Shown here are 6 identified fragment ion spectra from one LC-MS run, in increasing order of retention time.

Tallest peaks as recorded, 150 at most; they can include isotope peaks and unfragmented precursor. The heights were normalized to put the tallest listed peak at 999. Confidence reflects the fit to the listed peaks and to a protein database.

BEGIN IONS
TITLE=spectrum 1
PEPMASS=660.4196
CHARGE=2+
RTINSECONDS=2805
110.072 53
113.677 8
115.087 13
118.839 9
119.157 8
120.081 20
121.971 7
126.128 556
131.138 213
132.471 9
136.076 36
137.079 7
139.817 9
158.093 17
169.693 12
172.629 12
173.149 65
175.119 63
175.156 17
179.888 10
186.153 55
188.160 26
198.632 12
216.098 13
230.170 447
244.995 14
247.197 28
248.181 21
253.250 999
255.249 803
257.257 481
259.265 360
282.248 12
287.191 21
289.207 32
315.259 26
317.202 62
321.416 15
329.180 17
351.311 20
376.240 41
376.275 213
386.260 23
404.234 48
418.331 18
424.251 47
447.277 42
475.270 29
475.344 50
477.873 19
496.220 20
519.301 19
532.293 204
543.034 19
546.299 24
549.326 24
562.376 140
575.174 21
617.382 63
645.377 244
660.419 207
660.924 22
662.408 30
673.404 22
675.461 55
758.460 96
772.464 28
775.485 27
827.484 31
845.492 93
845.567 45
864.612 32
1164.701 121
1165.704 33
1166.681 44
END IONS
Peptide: [TMT6plex]-SSAGLISVK[TMT6plex]
Match confidence: very high, 99%
Not ruled out: none
Formula: C53[13C]8H108N12[15N]2O17 | Mass error: +1.6 ppm | Backbone bonds with an ion: 8 of 8 | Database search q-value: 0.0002 | Source protein: SUI1 domain-containing protein (KIW84_076237, A0A9D4VVZ4) | Order taken from the database: none
Assigned peaks: 126.128 -> reporter ion, 131.138 -> reporter ion, 216.098 -> internal-SAG, 230.170 -> whole tag, 289.207 -> a1, 317.202 -> b1, 329.180 -> internal-SAGL, 376.240 -> a2, 376.275 -> y1, 386.260 -> y5-NH3++, 404.234 -> b2, 447.277 -> a3, 475.270 -> b3, 475.344 -> y2, 532.293 -> b4, 562.376 -> y3, 617.382 -> a5, 645.377 -> b5, 660.419 -> precursor++, 660.924 -> precursor++ isotope, 675.461 -> y4, 758.460 -> b6, 827.484 -> b7-H2O, 845.492 -> b7, 845.567 -> y6

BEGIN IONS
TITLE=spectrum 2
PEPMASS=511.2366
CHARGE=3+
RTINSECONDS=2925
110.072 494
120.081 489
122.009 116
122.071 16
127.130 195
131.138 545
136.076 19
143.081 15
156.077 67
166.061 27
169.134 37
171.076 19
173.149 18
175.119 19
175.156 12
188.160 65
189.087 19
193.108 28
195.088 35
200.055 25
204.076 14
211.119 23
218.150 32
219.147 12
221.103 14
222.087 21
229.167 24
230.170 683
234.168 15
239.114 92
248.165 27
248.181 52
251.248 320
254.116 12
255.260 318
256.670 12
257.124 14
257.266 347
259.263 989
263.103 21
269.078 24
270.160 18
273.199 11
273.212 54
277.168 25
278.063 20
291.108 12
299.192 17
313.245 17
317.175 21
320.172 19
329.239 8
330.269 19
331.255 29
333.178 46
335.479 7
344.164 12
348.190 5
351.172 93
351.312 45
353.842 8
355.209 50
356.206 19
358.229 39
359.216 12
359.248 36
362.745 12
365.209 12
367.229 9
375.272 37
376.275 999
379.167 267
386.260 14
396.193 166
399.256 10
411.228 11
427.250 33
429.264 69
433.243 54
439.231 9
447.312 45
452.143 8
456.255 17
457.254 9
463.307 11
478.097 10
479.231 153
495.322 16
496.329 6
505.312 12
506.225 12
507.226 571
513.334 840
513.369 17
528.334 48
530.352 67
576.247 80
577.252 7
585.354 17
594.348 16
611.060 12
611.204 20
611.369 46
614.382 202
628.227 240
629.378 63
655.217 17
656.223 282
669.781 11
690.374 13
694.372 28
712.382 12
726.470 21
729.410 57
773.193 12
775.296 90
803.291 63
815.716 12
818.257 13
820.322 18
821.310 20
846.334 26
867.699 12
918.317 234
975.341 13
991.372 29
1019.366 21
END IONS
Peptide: [+229.1629]-C[+45.9877]QC[+45.9877]FDTHK[+229.1629]
Match confidence: high, 90%
Not ruled out: none
Assigned peaks: 110.072 -> imm H, 120.081 -> imm F, 127.130 -> reporter ion, 131.138 -> reporter ion, 211.119 -> internal-TH-CO, 221.103 -> internal-TH-H2O, 230.170 -> whole tag, 239.114 -> internal-TH, 263.103 -> internal-FD, 278.063 -> internal-QC[+45.9877], 351.172 -> a1, 356.206 -> y4-H2O++, 359.248 -> y1-NH3, 365.209 -> y4++, 376.275 -> y1, 379.167 -> b1, 479.231 -> a2, 495.322 -> y2-H2O, 496.329 -> y2-H2O isotope, 507.226 -> b2, 513.334 -> y2, 614.382 -> y3, 628.227 -> a3, 656.223 -> b3, 712.382 -> y4-NH3, 729.410 -> y4, 775.296 -> a4, 803.291 -> b4, 918.317 -> b5, 991.372 -> a6, 1019.366 -> b6

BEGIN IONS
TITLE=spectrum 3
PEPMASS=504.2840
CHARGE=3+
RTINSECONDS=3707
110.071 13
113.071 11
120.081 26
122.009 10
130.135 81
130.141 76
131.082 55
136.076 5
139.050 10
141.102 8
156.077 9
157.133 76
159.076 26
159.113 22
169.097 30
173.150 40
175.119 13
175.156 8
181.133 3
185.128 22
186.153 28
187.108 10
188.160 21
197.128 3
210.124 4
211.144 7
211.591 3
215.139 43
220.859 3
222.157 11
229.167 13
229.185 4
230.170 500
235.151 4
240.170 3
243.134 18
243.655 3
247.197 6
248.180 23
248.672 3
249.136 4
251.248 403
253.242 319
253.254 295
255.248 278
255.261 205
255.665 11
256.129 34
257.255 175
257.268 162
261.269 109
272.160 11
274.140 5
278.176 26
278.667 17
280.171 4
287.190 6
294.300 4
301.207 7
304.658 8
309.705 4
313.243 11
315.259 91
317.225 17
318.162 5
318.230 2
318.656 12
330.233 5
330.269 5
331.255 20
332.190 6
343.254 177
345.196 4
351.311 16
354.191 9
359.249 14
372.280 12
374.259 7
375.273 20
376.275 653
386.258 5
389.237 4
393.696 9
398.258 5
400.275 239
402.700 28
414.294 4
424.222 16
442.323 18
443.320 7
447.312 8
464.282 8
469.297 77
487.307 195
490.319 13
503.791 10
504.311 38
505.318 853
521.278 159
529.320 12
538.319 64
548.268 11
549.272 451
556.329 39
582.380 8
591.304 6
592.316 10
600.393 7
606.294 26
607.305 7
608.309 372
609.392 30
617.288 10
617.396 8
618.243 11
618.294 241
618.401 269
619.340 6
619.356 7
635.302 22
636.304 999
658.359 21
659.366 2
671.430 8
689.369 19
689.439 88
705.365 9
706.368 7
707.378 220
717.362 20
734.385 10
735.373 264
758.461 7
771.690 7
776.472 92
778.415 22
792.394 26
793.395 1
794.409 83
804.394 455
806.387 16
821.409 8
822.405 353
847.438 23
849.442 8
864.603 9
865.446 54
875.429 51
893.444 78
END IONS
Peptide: [+229.1629]-LGC[+45.9877]SVSALEK[+229.1629]
Match confidence: high, 90%
Not ruled out: none
Source protein: Poly [ADP-ribose] polymerase (KIW84_074439, A0A9D4VTX5)
Assigned peaks: 130.135 -> reporter ion, 130.141 -> reporter ion, 131.082 -> internal-SA-CO, 157.133 -> internal-AL-CO, 159.076 -> internal-SA, 159.113 -> internal-SV-CO, 169.097 -> internal-SV-H2O, 185.128 -> internal-AL, 187.108 -> internal-SV, 215.139 -> internal-LE-CO, 230.170 -> whole tag, 243.134 -> internal-LE, 256.129 -> internal-SVS-H2O, 272.160 -> internal-SAL, 274.140 -> internal-SVS, 309.705 -> y3++, 315.259 -> a1, 343.254 -> b1, 359.249 -> y1-NH3, 372.280 -> a2, 376.275 -> y1, 400.275 -> b2, 487.307 -> y2-H2O, 521.278 -> a3, 549.272 -> b3, 600.393 -> y3-H2O, 608.309 -> a4, 618.294 -> b4-H2O, 618.401 -> y3, 636.304 -> b4, 671.430 -> y4-H2O, 689.439 -> y4, 707.378 -> a5, 717.362 -> b5-H2O, 735.373 -> b5, 758.461 -> y5-H2O, 776.472 -> y5, 794.409 -> a6, 804.394 -> b6-H2O, 822.405 -> b6, 865.446 -> a7, 875.429 -> b7-H2O, 893.444 -> b7

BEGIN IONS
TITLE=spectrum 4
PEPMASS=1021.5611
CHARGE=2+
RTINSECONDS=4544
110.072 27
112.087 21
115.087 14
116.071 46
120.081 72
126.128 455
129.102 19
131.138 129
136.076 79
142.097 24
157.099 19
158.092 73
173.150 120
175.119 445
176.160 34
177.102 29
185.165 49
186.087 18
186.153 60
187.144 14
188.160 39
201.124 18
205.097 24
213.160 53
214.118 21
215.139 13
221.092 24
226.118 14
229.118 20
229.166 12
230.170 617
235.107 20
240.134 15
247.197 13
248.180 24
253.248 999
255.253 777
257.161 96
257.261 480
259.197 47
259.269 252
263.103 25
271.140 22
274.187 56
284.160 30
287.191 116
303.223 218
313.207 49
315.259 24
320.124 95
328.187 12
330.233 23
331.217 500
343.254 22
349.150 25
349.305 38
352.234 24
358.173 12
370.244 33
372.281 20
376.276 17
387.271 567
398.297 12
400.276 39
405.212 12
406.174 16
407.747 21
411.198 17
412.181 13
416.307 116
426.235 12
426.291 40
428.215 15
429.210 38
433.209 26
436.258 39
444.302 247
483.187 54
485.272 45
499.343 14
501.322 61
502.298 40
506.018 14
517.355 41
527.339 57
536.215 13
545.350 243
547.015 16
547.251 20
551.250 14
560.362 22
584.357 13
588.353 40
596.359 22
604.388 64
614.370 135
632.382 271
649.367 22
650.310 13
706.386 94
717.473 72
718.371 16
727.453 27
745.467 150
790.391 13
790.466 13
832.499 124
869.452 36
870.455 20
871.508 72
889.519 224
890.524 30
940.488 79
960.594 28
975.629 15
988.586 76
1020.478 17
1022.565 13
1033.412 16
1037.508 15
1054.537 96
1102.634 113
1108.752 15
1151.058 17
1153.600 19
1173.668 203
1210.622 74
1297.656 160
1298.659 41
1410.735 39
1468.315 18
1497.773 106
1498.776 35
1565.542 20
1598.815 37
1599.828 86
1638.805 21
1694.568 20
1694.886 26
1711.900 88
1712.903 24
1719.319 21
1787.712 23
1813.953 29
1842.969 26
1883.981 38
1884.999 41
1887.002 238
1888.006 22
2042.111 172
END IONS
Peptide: [TMT6plex]-TLTSLSGVNAYGFDLVR
Match confidence: very high, 99%
Not ruled out: none
Formula: C89[13C]4H149N22[15N]O28 | Mass error: +1.4 ppm | Backbone bonds with an ion: 16 of 16 | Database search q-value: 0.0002 | Order taken from the database: none
Assigned peaks: 112.087 -> imm R-NH3, 120.081 -> imm F, 126.128 -> reporter ion, 129.102 -> internal-GV-CO, 131.138 -> reporter ion, 136.076 -> imm Y, 157.099 -> internal-GV, 158.092 -> y1-NH3, 175.119 -> y1, 177.102 -> internal-GF-CO, 185.165 -> internal-LV-CO, 186.087 -> internal-NA, 187.144 -> internal-LT-CO, 201.124 -> internal-SL, 205.097 -> internal-GF, 213.160 -> internal-LV, 214.118 -> internal-VN, 215.139 -> internal-LT, 221.092 -> internal-YG, 229.118 -> internal-DL, 230.170 -> whole tag, 235.107 -> internal-AY, 257.161 -> y2-NH3, 263.103 -> internal-FD, 271.140 -> internal-GVN, 274.187 -> y2, 303.223 -> a1, 320.124 -> internal-GFD, 328.187 -> internal-DLV, 331.217 -> b1, 349.150 -> internal-NAY, 358.173 -> internal-SGVN, 370.244 -> y3-NH3, 387.271 -> y3, 406.174 -> internal-NAYG, 416.307 -> a2, 426.291 -> b2-H2O, 433.209 -> internal-GFDL, 444.302 -> b2, 483.187 -> internal-YGFD, 485.272 -> y4-NH3, 502.298 -> y4, 517.355 -> a3, 527.339 -> b3-H2O, 545.350 -> b3, 604.388 -> a4, 614.370 -> b4-H2O, 632.382 -> b4, 649.367 -> y5, 706.386 -> y6, 717.473 -> a5, 727.453 -> b5-H2O, 745.467 -> b5, 832.499 -> b6, 869.452 -> y7, 870.455 -> y7 isotope, 871.508 -> b7-H2O, 889.519 -> b7, 890.524 -> b7 isotope, 940.488 -> y8, 960.594 -> a8, 988.586 -> b8, 1037.508 -> y9-NH3, 1054.537 -> y9, 1102.634 -> b9, 1153.600 -> y10, 1173.668 -> b10, 1210.622 -> y11, 1297.656 -> y12, 1298.659 -> y12 isotope, 1410.735 -> y13, 1497.773 -> y14, 1498.776 -> y14 isotope, 1598.815 -> y15, 1694.886 -> y16-NH3, 1711.900 -> y16, 1712.903 -> y16 isotope, 2042.111 -> precursor

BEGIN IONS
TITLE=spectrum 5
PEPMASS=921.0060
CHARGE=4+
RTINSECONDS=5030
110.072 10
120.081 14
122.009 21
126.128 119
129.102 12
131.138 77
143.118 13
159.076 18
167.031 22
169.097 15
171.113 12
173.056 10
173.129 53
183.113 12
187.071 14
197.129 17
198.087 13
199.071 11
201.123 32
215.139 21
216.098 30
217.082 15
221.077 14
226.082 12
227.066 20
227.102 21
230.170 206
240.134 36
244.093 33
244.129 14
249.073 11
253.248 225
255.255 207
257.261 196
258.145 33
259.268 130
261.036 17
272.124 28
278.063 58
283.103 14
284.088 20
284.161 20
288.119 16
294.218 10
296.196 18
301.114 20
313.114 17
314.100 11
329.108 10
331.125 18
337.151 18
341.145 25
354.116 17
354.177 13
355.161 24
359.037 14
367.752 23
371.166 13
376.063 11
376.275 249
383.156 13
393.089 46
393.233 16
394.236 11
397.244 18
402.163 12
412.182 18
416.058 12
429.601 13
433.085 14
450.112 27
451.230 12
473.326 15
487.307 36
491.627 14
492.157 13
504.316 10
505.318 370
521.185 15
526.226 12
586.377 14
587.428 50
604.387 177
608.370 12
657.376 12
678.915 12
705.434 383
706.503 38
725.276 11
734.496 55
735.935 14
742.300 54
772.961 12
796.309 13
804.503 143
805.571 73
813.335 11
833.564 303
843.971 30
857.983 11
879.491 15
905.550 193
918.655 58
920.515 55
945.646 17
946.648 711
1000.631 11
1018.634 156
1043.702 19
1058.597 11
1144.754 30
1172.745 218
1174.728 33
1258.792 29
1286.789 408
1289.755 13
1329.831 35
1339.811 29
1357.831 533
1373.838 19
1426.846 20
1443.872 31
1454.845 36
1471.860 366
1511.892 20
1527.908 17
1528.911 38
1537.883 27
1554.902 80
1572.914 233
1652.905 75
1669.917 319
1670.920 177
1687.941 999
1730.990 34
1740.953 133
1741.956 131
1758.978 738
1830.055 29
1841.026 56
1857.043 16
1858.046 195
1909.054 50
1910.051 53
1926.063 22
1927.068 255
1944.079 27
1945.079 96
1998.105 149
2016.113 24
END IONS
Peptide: [+229.1629]-K[+229.1629]FVLPENANTDAVSAVC[+45.9877]QDGVLTVTVEK[+229.1629]
Match confidence: high, 90%
Not ruled out: none
Source protein: SHSP domain-containing protein (KIW84_060603, A0A9D4W3E6)
Assigned peaks: 120.081 -> imm F, 126.128 -> reporter ion, 131.138 -> reporter ion, 143.118 -> internal-AV-CO, 159.076 -> internal-SA, 171.113 -> internal-AV, 173.056 -> internal-DG, 173.129 -> internal-TV-CO, 183.113 -> internal-TV-H2O, 187.071 -> internal-DA, 197.129 -> internal-LT-H2O, 198.087 -> internal-NT-H2O, 199.071 -> internal-TD-H2O, 201.123 -> internal-TV, 215.139 -> internal-LT, 216.098 -> internal-NT, 217.082 -> internal-TD, 221.077 -> internal-VC[+45.9877]-CO, 226.082 -> internal-EN-H2O, 227.102 -> internal-PE, 230.170 -> whole tag, 240.134 -> internal-AVS-H2O, 244.093 -> internal-EN, 249.073 -> internal-VC[+45.9877], 258.145 -> internal-AVS, 272.124 -> internal-DGV, 278.063 -> internal-C[+45.9877]Q, 288.119 -> internal-TDA, 294.218 -> b1++, 301.114 -> internal-QDG, 313.114 -> internal-NTD-H2O, 331.125 -> internal-NTD, 341.145 -> internal-PEN, 367.752 -> b2++, 376.275 -> y1, 393.089 -> internal-C[+45.9877]QD, 402.163 -> internal-ANTD, 412.182 -> internal-PENA, 450.112 -> internal-C[+45.9877]QDG, 487.307 -> y2-H2O, 492.157 -> internal-VC[+45.9877]QD, 505.318 -> y2, 526.226 -> internal-PENAN, 586.377 -> y3-H2O, 587.428 -> b1, 604.387 -> y3, 705.434 -> y4, 706.503 -> a2, 734.496 -> b2, 804.503 -> y5, 805.571 -> a3, 833.564 -> b3, 905.550 -> y6, 918.655 -> a4, 946.648 -> b4, 1000.631 -> y7-H2O, 1018.634 -> y7, 1043.702 -> b5, 1144.754 -> a6, 1172.745 -> b6, 1174.728 -> y9, 1258.792 -> a7, 1286.789 -> b7, 1289.755 -> y10, 1329.831 -> a8, 1339.811 -> b8-H2O, 1357.831 -> b8, 1443.872 -> a9, 1454.845 -> b9-NH3, 1471.860 -> b9, 1554.902 -> b10-H2O, 1572.914 -> b10, 1669.917 -> b11-H2O, 1670.920 -> b11-H2O isotope, 1687.941 -> b11, 1730.990 -> a12, 1740.953 -> b12-H2O, 1741.956 -> b12-H2O isotope, 1758.978 -> b12, 1830.055 -> a13, 1841.026 -> b13-NH3, 1858.046 -> b13, 1927.068 -> b14-H2O, 1945.079 -> b14, 1998.105 -> b15-H2O, 2016.113 -> b15

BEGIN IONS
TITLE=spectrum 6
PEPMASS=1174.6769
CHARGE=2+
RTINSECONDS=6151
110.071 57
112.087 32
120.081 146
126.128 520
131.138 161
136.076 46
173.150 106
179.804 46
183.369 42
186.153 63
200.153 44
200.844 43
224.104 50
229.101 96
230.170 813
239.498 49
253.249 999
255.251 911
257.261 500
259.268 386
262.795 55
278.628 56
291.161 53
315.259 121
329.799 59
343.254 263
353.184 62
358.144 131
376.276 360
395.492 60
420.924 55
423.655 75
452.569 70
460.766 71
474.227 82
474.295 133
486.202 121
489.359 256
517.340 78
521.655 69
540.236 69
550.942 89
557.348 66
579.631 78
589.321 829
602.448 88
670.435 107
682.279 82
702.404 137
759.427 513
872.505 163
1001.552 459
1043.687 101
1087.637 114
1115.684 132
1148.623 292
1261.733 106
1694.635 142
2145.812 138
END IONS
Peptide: [TMT6plex]-LMDLGLEFIPMEQIIK[TMT6plex]
Match confidence: very high, 99%
Not ruled out: none
Formula: C103[13C]8H184N20[15N]2O28S2 | Mass error: +3.9 ppm | Backbone bonds with an ion: 12 of 15 | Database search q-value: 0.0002 | Source protein: NAD-dependent epimerase/dehydratase domain-containing protein (KIW84_063590, A0A9D4W9Y0) | Order taken from the database: P10-Q13
Assigned peaks: 120.081 -> imm F, 126.128 -> reporter ion, 131.138 -> reporter ion, 230.170 -> whole tag, 315.259 -> a1, 343.254 -> b1, 358.144 -> internal-PME, 376.276 -> y1, 474.295 -> b2, 486.202 -> internal-PMEQ, 489.359 -> y2, 589.321 -> b3, 602.448 -> y3, 702.404 -> b4, 759.427 -> b5, 872.505 -> b6, 1001.552 -> b7, 1087.637 -> y7, 1148.623 -> b8

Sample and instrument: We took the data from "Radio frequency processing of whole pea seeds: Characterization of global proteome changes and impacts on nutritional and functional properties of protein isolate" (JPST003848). The analysed material came from Lathyrus oleraceus subsp. oleraceus. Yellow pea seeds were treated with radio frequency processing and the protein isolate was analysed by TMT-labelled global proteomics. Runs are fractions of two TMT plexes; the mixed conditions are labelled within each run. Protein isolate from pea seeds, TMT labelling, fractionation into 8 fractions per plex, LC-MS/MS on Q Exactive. Recorded for this sample: material: seed protein isolate. The protease here was trypsin. The mass spectrometer used for acquisition was Q Exactive.